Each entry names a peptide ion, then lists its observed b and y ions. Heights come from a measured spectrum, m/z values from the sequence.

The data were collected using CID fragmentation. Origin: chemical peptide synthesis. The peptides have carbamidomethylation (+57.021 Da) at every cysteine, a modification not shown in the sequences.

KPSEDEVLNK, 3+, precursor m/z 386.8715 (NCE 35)
147.113|3.0 <y_1>;157.097|2.0 <b_3^2>;187.624|4.0 <y_3^2>;226.155|8.0 <b_2>;
237.158|17.0 <y_4^2>;261.156|9.0 <y_2>;279.132|6.0 <b_5^2>;301.679|4.0 <y_5^2>;
313.187|2.0 <b_3>;343.653|49.0 <b_6^2>;359.193|18.0 <y_6^2>;374.240|100.0 <y_3>;
393.187|17.0 <b_7^2>;423.714|1.0 <y_7^2>;442.230|6.0 <b_4>;449.729|8.0 <b_8^2>;
467.230|7.0 <y_8^2>;473.308|35.0 <y_4>;506.751|2.0 <b_9^2>;515.756|2.0 <y_9^2>;
557.257|6.0 <b_5>;602.351|5.0 <y_5>;686.299|31.0 <b_6>;785.368|2.0 <b_7>

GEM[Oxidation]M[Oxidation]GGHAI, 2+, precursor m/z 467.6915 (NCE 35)
187.071|6.0 <b_2>;203.139|7.0 <y_2>;334.107|11.0 <b_3>;340.198|5.0 <y_3>;
366.626|5.0 <b_7^2>;374.659|100.0 <y_7^2>;397.219|6.0 <y_4>;402.144|25.0 <b_8^2>;
439.181|8.0 <y_8^2>;454.241|18.0 <y_5>;481.142|5.0 <b_4>;538.164|3.0 <b_5>;
595.185|2.0 <b_6>;601.276|21.0 <y_6>;732.244|9.0 <b_7>;748.312|20.0 <y_7>;
803.281|9.0 <b_8>

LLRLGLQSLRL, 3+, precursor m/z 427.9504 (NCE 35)
201.147|4.0 <y_3^2>;227.175|10.0 <b_2>;244.663|5.0 <y_4^2>;277.195|4.0 <b_5^2>;
288.203|7.0 <y_2>;308.692|15.0 <y_5^2>;333.737|24.0 <b_6^2>;365.235|4.0 <y_6^2>;
383.277|17.0 <b_3>;397.766|47.0 <b_7^2>;401.287|17.0 <y_3>;441.282|7.0 <b_8^2>;
450.287|3.0 <y_8^2>;488.319|98.0 <y_4>;496.361|4.0 <b_4>;497.824|1.0 <b_9^2>;
528.338|100.0 <y_9^2>;553.382|21.0 <b_5>;575.875|32.0 <b_10^2>;584.880|27.0 <y_10^2>;
616.378|24.0 <y_5>;666.466|30.0 <b_6>;794.525|3.0 <b_7>

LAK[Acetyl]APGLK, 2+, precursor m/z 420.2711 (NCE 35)
147.113|4.0 <y_1>;185.128|27.0 <b_2>;213.639|1.0 <b_4^2>;243.158|1.0 <y_5^2>;
260.197|1.0 <y_2>;317.218|3.0 <y_3>;328.211|71.0 <y_6^2>;355.234|73.0 <b_3>;
363.729|35.0 <y_7^2>;414.271|37.0 <y_4>;426.271|4.0 <b_4>;485.308|84.0 <y_5>;
523.324|2.0 <b_5>;580.345|2.0 <b_6>;655.414|100.0 <y_6>;693.429|10.0 <b_7>;
726.451|19.0 <y_7>

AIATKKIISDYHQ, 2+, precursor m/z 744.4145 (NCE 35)
284.135|9.0 <y_2>;357.213|6.0 <b_4>;447.199|32.0 <y_3>;485.308|4.0 <b_5>;
521.319|1.0 <b_10^2>;562.226|6.0 <y_4>;566.311|2.0 <y_9^2>;613.403|9.0 <b_6>;
616.835|9.0 <y_10^2>;649.258|25.0 <y_5>;652.354|14.0 <y_11^2>;671.380|100.0 <b_12^2>;
708.896|10.0 <y_12^2>;726.487|34.0 <b_7>;762.342|16.0 <y_6>;839.571|25.0 <b_8>;
875.426|19.0 <y_7>;926.603|6.0 <b_9>;1003.521|27.0 <y_8>;1041.630|49.0 <b_10>;
1131.616|5.0 <y_9>;1204.694|10.0 <b_11>;1232.663|2.0 <y_10>;1303.700|3.0 <y_11>;
1341.753|3.0 <b_12>

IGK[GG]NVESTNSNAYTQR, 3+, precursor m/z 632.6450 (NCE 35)
284.148|2.0 <y_4^2>;303.178|9.0 <y_2>;376.688|3.0 <y_6^2>;378.206|5.0 <b_6^2>;
404.225|53.0 <y_3>;413.251|11.0 <b_3>;420.204|6.0 <y_7^2>;421.722|4.0 <b_7^2>;
472.246|8.0 <b_8^2>;477.225|13.0 <y_8^2>;527.294|6.0 <b_4>;527.749|15.0 <y_9^2>;
529.267|18.0 <b_9^2>;567.289|100.0 <y_4>;571.265|29.0 <y_10^2>;572.783|25.0 <b_10^2>;
626.362|12.0 <b_5>;638.326|34.0 <y_5>;665.323|33.0 <b_12^2>;685.321|6.0 <y_12^2>;
742.342|7.0 <y_13^2>;746.855|7.0 <b_13^2>;752.369|40.0 <y_6>;755.405|37.0 <b_6>;
797.379|4.0 <b_14^2>;839.401|35.0 <y_7>;842.437|14.0 <b_7>;861.408|4.0 <b_15^2>;
863.411|6.0 <y_14^2>;891.922|11.0 <y_15^2>;943.484|14.0 <b_8>;953.444|18.0 <y_8>;
1054.491|2.0 <y_9>;1057.527|5.0 <b_9>;1141.523|3.0 <y_10>;1144.559|3.0 <b_10>